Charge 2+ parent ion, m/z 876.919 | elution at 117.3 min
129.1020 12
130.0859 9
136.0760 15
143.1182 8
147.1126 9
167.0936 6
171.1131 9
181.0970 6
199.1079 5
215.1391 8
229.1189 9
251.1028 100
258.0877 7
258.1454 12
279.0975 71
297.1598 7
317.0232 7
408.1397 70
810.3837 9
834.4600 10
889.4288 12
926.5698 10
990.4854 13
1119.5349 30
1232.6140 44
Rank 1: DYEILETTHEVFEK
Estimated probability: 0.99
Elemental formula: C79H117N17O28
Calculated mass: 1751.8254 Da
Intensity explained: 79%
Bonds covered: 6 of 13
Species: Helicobacter pylori
Measured neutral mass: 1751.823 Da
Order taken from the database: D1-Y2, T7-E13
Assigned peaks: 129.10 (y1-18); 130.09 (y1-17); 136.08 (immonium Y); 147.11 (y1); 229.12 (int EV); 251.10 (a2); 258.15 (y2-18); 279.10 (b2); 408.14 (b3); 990.49 (y8); 1119.53 (y9); 1232.61 (y10)

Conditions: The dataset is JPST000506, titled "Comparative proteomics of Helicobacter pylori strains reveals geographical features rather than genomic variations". Sample details: organism: Helicobacter pylori. Proteins were cut into peptides with trypsin.